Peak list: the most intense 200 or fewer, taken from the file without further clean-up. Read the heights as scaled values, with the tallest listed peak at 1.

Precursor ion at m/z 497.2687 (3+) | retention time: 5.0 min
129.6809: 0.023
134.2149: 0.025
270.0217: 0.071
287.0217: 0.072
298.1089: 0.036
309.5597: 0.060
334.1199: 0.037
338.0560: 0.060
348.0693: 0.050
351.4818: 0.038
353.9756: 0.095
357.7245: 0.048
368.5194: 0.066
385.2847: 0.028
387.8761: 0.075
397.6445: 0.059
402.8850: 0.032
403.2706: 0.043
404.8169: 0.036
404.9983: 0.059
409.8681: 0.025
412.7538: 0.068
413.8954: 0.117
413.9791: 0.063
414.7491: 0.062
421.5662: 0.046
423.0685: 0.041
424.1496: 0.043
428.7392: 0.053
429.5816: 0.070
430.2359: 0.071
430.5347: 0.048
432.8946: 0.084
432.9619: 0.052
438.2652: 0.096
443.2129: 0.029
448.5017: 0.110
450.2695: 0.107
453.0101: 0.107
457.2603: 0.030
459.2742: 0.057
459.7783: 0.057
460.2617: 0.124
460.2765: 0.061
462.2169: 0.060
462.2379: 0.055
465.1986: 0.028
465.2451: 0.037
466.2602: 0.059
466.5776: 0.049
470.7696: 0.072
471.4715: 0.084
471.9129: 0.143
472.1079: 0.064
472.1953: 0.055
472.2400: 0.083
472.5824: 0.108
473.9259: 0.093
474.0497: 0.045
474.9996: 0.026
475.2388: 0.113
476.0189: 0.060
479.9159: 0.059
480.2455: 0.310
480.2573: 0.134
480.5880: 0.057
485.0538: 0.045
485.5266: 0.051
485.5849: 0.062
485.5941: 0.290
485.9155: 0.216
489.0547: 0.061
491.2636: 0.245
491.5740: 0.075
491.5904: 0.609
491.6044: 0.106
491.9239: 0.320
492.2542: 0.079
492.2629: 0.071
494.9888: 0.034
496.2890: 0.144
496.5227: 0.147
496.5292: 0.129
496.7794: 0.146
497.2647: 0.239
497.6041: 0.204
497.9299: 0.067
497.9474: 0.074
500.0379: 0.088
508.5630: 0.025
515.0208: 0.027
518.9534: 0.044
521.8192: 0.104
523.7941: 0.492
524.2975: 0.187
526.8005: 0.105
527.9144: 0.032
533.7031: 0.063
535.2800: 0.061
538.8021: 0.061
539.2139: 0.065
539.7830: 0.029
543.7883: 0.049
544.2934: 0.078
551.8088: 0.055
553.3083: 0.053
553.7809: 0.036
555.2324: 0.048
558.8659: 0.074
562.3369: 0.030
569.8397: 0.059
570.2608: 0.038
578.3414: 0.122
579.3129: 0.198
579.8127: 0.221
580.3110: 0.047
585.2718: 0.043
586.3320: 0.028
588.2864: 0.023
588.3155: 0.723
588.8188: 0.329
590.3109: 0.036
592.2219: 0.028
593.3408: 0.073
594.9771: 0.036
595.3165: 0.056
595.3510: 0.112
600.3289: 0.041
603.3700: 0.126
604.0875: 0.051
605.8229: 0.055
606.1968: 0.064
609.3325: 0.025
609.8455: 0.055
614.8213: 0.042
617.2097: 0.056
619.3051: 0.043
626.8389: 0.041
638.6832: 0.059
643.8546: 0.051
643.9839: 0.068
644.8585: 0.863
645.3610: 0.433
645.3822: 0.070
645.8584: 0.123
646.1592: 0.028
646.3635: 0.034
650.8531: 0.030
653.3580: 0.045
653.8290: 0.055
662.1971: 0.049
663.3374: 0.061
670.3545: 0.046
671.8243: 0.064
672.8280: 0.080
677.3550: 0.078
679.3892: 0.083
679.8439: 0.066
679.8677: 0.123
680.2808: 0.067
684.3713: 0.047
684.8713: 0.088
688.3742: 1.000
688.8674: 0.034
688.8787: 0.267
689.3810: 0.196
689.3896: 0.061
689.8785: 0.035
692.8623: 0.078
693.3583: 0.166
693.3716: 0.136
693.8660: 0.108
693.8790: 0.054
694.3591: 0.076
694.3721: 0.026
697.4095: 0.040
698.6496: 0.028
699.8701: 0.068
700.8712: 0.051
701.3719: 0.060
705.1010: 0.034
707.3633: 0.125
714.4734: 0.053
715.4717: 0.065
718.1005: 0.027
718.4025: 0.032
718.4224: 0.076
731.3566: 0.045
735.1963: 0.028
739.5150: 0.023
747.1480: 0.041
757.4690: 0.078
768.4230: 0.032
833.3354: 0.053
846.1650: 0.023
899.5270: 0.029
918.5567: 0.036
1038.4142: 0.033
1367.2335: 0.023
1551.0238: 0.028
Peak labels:
462.2169  y4
590.3109  y5
718.4025  y6
459.2742  y8++
523.7941  y9++
588.3155  y10++
644.8585  y11++
688.3742  y12++
414.7491  y7-H2O++
899.5270  y8-H2O
450.2695  y8-H2O++
579.3129  y10-H2O++
679.8677  y12-NH3++
491.2636  p-H2O+++
491.5904  p-NH3+++
497.2647  p+++
443.2129  internal-LEEA
459.7783  y8++ isotope
460.2765  y8++ 2nd isotope
491.9239  p-NH3+++ isotope
492.2542  p-NH3+++ 2nd isotope
492.2629  p-NH3+++ 2nd isotope
497.6041  p+++ isotope
524.2975  y9++ isotope
579.8127  y10-H2O++ isotope
580.3110  y10-H2O++ 2nd isotope
588.8188  y10++ isotope
645.3610  y11++ isotope
645.8584  y11++ 2nd isotope
646.3635  y11++ 3rd isotope
688.8787  y12++ isotope
689.3810  y12++ 2nd isotope
689.8785  y12++ 3rd isotope
Proposed sequence: NSLEEAKKKKEDA
Probability correct: 99%
Bond coverage: 8 of 12

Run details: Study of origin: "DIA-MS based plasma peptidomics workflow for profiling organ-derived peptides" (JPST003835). The sample under study is from Mus musculus. Experimental condition: material: pancreas; extract: endogenous peptide extract. No protease step here; the peptides were measured undigested. The instrument used was timsTOF HT.